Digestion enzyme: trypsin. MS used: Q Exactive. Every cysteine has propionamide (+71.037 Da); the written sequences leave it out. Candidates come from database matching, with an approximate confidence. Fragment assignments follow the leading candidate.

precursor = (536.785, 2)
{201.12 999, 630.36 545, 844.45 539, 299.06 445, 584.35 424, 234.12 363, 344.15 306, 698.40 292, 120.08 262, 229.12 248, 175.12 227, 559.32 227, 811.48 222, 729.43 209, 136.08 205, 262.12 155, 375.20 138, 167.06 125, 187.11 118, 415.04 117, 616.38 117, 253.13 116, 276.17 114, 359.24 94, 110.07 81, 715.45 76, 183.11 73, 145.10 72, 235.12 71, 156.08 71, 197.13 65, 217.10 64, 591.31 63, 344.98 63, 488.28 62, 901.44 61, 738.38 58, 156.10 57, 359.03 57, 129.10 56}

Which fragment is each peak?
y1 +R 175.12, y3 +AL 359.24, y4 +E 488.28, y5 +A 559.32, y6 +A 630.36, y7 +V 729.43, y8 +D 844.45, b2 +DI 229.12, b3 +D 344.15, a2 201.12

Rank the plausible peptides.
1. DIDVAAEALR (prob. 99%)

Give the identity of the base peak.
m/z 201.12 is identified as a2, representing the first 2 residues (DI), charge 1+, minus CO.

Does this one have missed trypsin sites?
Missed cleavages: none.